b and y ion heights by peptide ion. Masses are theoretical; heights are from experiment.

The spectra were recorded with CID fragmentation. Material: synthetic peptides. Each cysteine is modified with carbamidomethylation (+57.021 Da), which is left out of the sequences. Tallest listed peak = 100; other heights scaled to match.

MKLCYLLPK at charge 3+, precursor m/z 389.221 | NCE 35
147.113,3 <y1>
179.128,1 <y3^2>
187.117,1 <b3^2>
235.670,2 <y4^2>
244.166,9 <y2>
260.143,1 <b2>
267.132,2 <b4^2>
317.202,2 <y5^2>
348.664,6 <b5^2>
357.250,22 <y3>
373.227,99 <b3>
397.217,1 <y6^2>
405.206,5 <b6^2>
453.760,10 <y7^2>
461.748,3 <b7^2>
470.334,13 <y4>
510.274,1 <b8^2>
517.807,100 <y8^2>
533.257,3 <b4>
633.397,4 <y5>
696.321,5 <b5>
793.428,1 <y6>
809.405,3 <b6>
906.512,1 <y7>
922.489,1 <b7>

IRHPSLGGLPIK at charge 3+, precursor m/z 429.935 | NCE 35
147.113,7 <y1>
179.128,1 <y3^2>
204.129,2 <b3^2>
260.197,1 <y2>
270.192,8 <b2>
292.692,1 <y6^2>
296.172,51 <b5^2>
349.234,6 <y7^2>
352.714,18 <b6^2>
357.250,11 <y3>
381.224,12 <b7^2>
392.750,1 <y8^2>
407.251,100 <b3>
409.735,7 <b8^2>
441.276,85 <y9^2>
466.277,25 <b9^2>
470.334,2 <y4>
504.304,1 <b4>
509.806,4 <y10^2>
514.804,23 <b10^2>
527.355,11 <y5>
571.346,19 <b11^2>
584.377,70 <y6>
587.856,4 <y11^2>
591.336,7 <b5>
697.461,53 <y7>
704.420,1 <b6>
761.442,1 <b7>
784.493,12 <y8>
818.463,2 <b8>
881.545,1 <y9>
931.547,5 <b9>

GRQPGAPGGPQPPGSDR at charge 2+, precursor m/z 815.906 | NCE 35
290.146,2 <y2>
342.188,17 <b3>
361.191,1 <b8^2>
377.178,2 <y3>
427.212,1 <y8^2>
434.199,4 <y4>
438.228,2 <b10^2>
439.241,4 <b4>
484.233,1 <y10^2>
496.263,7 <b5>
502.257,1 <b11^2>
531.252,9 <y5>
532.760,14 <y11^2>
567.300,32 <b6>
568.278,32 <y12^2>
596.789,1 <y13^2>
599.310,1 <b13^2>
627.821,2 <b14^2>
628.305,70 <y6>
645.315,13 <y14^2>
664.353,4 <b7>
671.337,2 <b15^2>
709.345,2 <y15^2>
721.374,11 <b8>
728.850,1 <b16^2>
756.363,2 <y7>
778.395,17 <b9>
787.395,5 <y16^2>
853.416,18 <y8>
875.448,4 <b10>
910.438,15 <y9>
967.459,8 <y10>
1003.507,100 <b11>
1064.512,98 <y11>
1100.560,7 <b12>
1135.549,10 <y12>
1192.571,11 <y13>
1197.612,1 <b13>
1254.634,3 <b14>
1289.623,64 <y14>
1341.666,2 <b15>
1417.682,12 <y15>
1456.693,98 <b16>

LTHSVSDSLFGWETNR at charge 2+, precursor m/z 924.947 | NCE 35
289.162,1 <y2>
352.198,5 <b3>
390.210,9 <y3>
414.198,1 <b8^2>
439.230,5 <b4>
519.252,20 <y4>
538.298,12 <b5>
544.275,2 <b10^2>
555.272,2 <y9^2>
572.785,1 <b11^2>
625.330,8 <b6>
656.302,4 <y11^2>
705.331,12 <y5>
730.346,1 <b13^2>
740.357,19 <b7>
749.352,5 <y13^2>
762.353,47 <y6>
817.882,100 <y14^2>
827.389,8 <b8>
837.892,3 <b15^2>
868.405,13 <y15^2>
909.421,39 <y7>
940.473,12 <b9>
1022.505,13 <y8>
1087.542,28 <b10>
1109.537,33 <y9>
1144.563,10 <b11>
1224.564,16 <y10>
1311.596,65 <y11>
1330.643,19 <b12>
1410.665,17 <y12>
1459.685,9 <b13>
1497.697,28 <y13>
1560.733,2 <b14>
1634.756,1 <y14>
1674.776,4 <b15>

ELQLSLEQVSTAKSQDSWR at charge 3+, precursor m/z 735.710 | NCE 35
243.134,1 <b2>
282.132,1 <y4^2>
346.162,1 <y5^2>
361.198,1 <y2>
371.193,3 <b3>
389.678,1 <y6^2>
448.230,2 <y3>
453.725,3 <y7^2>
484.277,2 <b4>
489.244,2 <y8^2>
539.767,14 <y9^2>
563.257,2 <y4>
571.309,1 <b5>
583.283,7 <y10^2>
632.818,3 <y11^2>
684.393,1 <b6>
691.316,2 <y5>
696.847,10 <y12^2>
714.391,2 <b13^2>
757.907,1 <b14^2>
761.368,32 <y13^2>
778.348,4 <y6>
813.435,1 <b7>
817.910,40 <y14^2>
821.936,1 <b15^2>
861.426,100 <y15^2>
906.443,1 <y7>
917.968,46 <y16^2>
941.494,1 <b8>
977.480,1 <y8>
1016.005,1 <b18^2>
1040.562,1 <b9>
1078.528,1 <y9>
1127.594,1 <b10>
1165.560,1 <y10>
1228.642,1 <b11>
1264.628,1 <y11>
1299.679,1 <b12>
1427.774,1 <b13>

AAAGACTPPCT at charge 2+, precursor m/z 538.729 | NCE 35
214.119,5 <b3>
271.140,4 <b4>
280.096,2 <y2>
342.177,26 <b5>
377.149,5 <y3>
474.202,92 <y4>
502.208,32 <b6>
575.249,23 <y5>
603.255,100 <b7>
700.308,11 <b8>
735.280,14 <y6>
797.361,4 <b9>
806.317,2 <y7>
863.339,10 <y8>
934.376,2 <y9>
957.392,9 <b10>

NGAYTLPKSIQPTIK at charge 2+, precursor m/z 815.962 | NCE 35
243.109,3 <b3>
260.197,1 <y2>
361.245,2 <y3>
406.172,2 <b4>
423.229,1 <b8^2>
458.297,14 <y4>
506.314,4 <y9^2>
507.220,4 <b5>
523.287,1 <b10^2>
562.856,1 <y10^2>
586.356,5 <y5>
587.317,1 <b11^2>
613.379,6 <y11^2>
620.304,4 <b6>
686.367,3 <b13^2>
694.911,16 <y12^2>
699.440,4 <y6>
717.357,1 <b7>
730.430,6 <y13^2>
742.909,2 <b14^2>
758.940,4 <y14^2>
786.472,9 <y7>
845.452,1 <b8>
914.567,4 <y8>
932.484,2 <b9>
1011.620,100 <y9>
1045.568,3 <b10>
1124.704,15 <y10>
1173.626,15 <b11>
1225.751,14 <y11>
1270.679,1 <b12>
1371.727,2 <b13>
1388.815,7 <y12>
1459.852,1 <y13>
1484.811,3 <b14>

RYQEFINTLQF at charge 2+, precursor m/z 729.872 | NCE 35
294.145,30 <y2>
320.172,2 <b2>
362.674,1 <b5^2>
407.229,6 <y3>
419.216,1 <b6^2>
448.230,6 <b3>
476.238,1 <b7^2>
508.277,7 <y4>
526.762,42 <b8^2>
577.273,17 <b4>
583.304,54 <b9^2>
622.320,25 <y5>
647.333,100 <b10^2>
724.341,1 <b5>
735.404,2 <y6>
837.425,72 <b6>
882.472,4 <y7>
951.468,23 <b7>
1011.515,3 <y8>
1052.516,31 <b8>
1139.573,1 <y9>
1165.600,93 <b9>
1293.659,2 <b10>
1302.636,1 <y10>

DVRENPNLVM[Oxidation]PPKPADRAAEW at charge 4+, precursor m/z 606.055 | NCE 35
205.097,1 <y1>
215.103,1 <b2>
250.627,1 <b4^2>
307.648,1 <b5^2>
334.140,1 <y2>
348.514,1 <y9^3>
356.175,2 <b6^2>
371.204,1 <b3>
374.175,1 <y6^2>
405.177,2 <y3>
413.196,19 <b7^2>
413.216,19 <y11^3>
458.220,3 <y8^2>
462.227,12 <y12^3>
476.214,1 <y4>
495.250,11 <y13^3>
500.246,2 <b4>
502.929,2 <b13^3>
519.272,11 <b9^2>
522.267,1 <y9^2>
532.945,4 <y14^3>
535.280,2 <b14^3>
570.793,2 <y10^2>
592.790,3 <b10^2>
614.289,29 <b5>
619.320,22 <y11^2>
632.315,1 <y5>
641.316,1 <b11^2>
641.324,1 <y17^3>
649.335,1 <b17^3>
673.014,1 <b18^3>
684.339,1 <y18^3>
689.843,1 <b12^2>
692.838,100 <y12^2>
696.693,1 <b19^3>
711.342,1 <b6>
736.372,6 <y19^3>
739.708,3 <b20^3>
742.372,99 <y13^2>
747.342,1 <y6>
753.890,1 <b13^2>
769.395,1 <y20^3>
798.914,55 <y14^2>
802.417,1 <b14^2>
818.379,1 <y7>
825.385,5 <b7>
855.935,12 <y15^2>
904.462,2 <y16^2>
915.432,3 <y8>
938.469,4 <b8>
973.499,1 <b17^2>
1009.018,1 <b18^2>
1037.537,1 <b9>
1043.527,1 <y9>
1044.536,1 <b19^2>
1140.580,1 <y10>
1184.573,1 <b10>
1237.632,1 <y11>
1384.668,1 <y12>